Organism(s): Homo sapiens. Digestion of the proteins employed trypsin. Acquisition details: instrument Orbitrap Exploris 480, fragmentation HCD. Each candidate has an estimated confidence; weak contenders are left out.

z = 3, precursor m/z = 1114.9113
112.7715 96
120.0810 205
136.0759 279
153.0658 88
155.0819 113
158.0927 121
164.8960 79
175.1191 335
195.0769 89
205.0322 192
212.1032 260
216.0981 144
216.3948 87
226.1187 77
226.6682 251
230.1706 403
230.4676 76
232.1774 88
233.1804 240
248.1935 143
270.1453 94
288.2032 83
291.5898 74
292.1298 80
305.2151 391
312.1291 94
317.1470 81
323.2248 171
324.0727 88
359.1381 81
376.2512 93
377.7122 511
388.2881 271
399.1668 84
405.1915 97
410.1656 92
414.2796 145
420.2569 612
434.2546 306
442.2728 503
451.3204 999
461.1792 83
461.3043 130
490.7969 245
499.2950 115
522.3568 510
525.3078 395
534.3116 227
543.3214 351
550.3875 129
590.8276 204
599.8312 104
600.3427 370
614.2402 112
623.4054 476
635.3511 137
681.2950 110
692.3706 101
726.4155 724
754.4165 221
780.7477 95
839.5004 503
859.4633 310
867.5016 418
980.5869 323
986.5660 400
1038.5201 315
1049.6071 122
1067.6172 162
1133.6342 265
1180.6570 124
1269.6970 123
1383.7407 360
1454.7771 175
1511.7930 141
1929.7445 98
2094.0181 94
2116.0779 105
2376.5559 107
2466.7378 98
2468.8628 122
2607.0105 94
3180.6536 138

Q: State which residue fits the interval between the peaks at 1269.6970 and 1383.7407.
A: Peak-to-peak difference 114.0437; matches asparagine (N), residue mass 114.0429.

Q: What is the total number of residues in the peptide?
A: It has 27 residues.

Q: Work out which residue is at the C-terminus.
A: K, that is, lysine.

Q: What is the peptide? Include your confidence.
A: [+304.2071]-HTGPGILSMANAGPNTNGSQFFICTAK[+304.2071] [almost certain]

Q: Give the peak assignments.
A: y1+ (451.32) | y2+ (522.36) | y3+ (623.41) | y4+ (726.42) | y5+ (839.50) | y5++ (420.26) | y6+ (986.57) | y7+ (1133.63) | b1+ (442.27) | b2+ (543.32) | b3+ (600.34) | b5+ (754.42) | b5++ (377.71) | b6+ (867.50) | b6++ (434.25) | b7+ (980.59) | b7++ (490.80) | b8+ (1067.62) | b8++ (534.31) | b9++ (599.83) | b10+ (1269.70) | b10++ (635.35) | b11+ (1383.74) | b11++ (692.37) | b12+ (1454.78) | b13+ (1511.79) | b2-H2O+ (525.31) | b8-H2O+ (1049.61) | b9-H2O+ (1180.66) | b9-H2O++ (590.83) | a1+ (414.28) | GP internal (155.08) | PN internal (212.10) | NT internal (216.10) | AGP internal (226.12) | imm. F (120.08) | intact tag (305.22)